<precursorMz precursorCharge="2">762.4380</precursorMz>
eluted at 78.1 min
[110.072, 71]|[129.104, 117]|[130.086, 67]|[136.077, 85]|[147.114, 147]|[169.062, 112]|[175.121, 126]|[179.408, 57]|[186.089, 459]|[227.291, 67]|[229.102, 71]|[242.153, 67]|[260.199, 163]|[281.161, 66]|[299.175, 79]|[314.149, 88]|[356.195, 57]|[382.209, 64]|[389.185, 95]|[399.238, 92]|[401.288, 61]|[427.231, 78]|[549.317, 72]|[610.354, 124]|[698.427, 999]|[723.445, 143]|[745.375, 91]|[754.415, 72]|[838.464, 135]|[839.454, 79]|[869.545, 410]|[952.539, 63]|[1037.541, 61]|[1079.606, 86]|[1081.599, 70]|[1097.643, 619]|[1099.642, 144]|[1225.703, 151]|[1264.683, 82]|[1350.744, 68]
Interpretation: GQIGAPMPGKVIDIK
Match confidence: confident, 99%
Modified residues: none
Chemical formula: C68H118N18O19S
Calculated monoisotopic mass: 1522.8541 Da
Share of listed intensity explained: 51%
Backbone bonds with an ion: 7 of 14
Neutral mass: 1522.861 Da
Peak labels: 1097.643 (y10), 186.089 (b2), 869.545 (y8), 260.199 (y2), 1225.703 (y12), 147.114 (y1), 129.104 (y1-H2O), 169.062 (b2-NH3), 399.238 (a5), 1264.683 (b13), 299.175 (b3), 427.231 (b5), 549.317 (y10 2+), 229.102 (PM internal), 242.153 (QI internal), 130.086 (y1-NH3), 281.161 (b3-H2O), 356.195 (b4)

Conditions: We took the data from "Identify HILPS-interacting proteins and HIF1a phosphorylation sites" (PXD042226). The sample was taken from Homo sapiens. The sample: material: RNA pull-down eluate; treatment: bait: biotinylated antisense HILPS RNA (control). Protease: trypsin. Instrument = Q Exactive; fragmentation = HCD.